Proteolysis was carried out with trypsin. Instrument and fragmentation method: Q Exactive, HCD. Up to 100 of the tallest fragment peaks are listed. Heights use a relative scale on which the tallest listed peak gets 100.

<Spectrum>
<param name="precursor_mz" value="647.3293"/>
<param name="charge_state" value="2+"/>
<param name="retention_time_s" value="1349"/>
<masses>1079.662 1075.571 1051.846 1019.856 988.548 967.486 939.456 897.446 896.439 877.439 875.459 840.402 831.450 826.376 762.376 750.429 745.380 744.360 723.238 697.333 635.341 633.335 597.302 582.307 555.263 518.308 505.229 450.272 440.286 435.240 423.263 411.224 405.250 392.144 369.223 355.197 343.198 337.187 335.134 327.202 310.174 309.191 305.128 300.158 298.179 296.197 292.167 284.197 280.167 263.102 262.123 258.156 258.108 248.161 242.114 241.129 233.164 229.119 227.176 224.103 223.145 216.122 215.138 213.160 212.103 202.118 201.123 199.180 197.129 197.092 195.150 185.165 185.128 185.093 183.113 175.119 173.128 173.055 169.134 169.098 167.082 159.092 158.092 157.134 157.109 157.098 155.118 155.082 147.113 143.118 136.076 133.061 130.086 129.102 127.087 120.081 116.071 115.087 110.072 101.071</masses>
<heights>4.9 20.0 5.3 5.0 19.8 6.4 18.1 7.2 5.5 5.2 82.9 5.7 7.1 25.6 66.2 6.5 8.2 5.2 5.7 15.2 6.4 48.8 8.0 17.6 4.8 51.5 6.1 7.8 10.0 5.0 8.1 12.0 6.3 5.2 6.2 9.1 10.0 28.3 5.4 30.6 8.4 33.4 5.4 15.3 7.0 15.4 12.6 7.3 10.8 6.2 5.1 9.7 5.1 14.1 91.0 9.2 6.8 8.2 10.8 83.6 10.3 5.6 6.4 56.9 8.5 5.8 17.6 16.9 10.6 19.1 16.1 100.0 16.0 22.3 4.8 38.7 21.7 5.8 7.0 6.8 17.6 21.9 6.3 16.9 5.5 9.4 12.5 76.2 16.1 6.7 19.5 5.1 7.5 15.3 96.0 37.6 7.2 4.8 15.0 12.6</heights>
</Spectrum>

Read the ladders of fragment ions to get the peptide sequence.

The precursor ion (m/z 647.3293, charge 2+) has a neutral mass of 1292.644 Da.

y-ion series, C-terminus onward, starting at 19.018 (water plus a proton):
y1 175.119: +156.101 = R
y3 435.240: +260.121 = a gap that fits L/I + M(+15.99), or P + Y (order open)
y4 582.307: +147.067 = F
y5 697.333: +115.026 = D
y6 826.376: +129.043 = E
y7 939.456: +113.080 = L/I
Last y -> MH+ (whole peptide): 354.20 = a gap, left open

Series: b; read from: N-terminus; start: a proton (1.007):
b2 155.082: +154.075 = a gap that fits G + P (order open)
b3 242.114: +87.032 = S
b4 355.197: +113.083 = L/I

Result: {154.075}SLLEDF{260.121}R, incomplete where a mass is shown. Read L as L or I.

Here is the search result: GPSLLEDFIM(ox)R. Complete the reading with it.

GP accounts for the 154.075 gap (calc. 154.074).
IM(ox) accounts for the 260.121 gap (calc. 260.119).
The whole peptide comes to 1292.643 Da, against 1292.644 measured.

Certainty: very strong, 99%
Explained peaks:
120.081	imm. F
127.087	a(2)
155.082	b(2)
157.109	y(1)-H2O
158.092	y(1)-NH3
175.119	y(1)
224.103	b(3)-H2O
242.114	b(3)
258.156	y(2)-CH4SO
280.167	int(PSL-H2O)
298.179	int(PSL)
305.128	y(2)-NH3
327.202	a(4)
337.187	b(4)-H2O
355.197	b(4)
392.144	int(EDF)
435.240	y(3)
450.272	b(5)-H2O
505.229	int(LEDF)
518.308	y(4)-CH4SO
582.307	y(4)
633.335	y(5)-CH4SO
697.333	y(5)
762.376	y(6)-CH4SO
826.376	y(6)
875.459	y(7)-CH4SO
939.456	y(7)
988.548	y(8)-CH4SO
1075.571	y(9)-CH4SO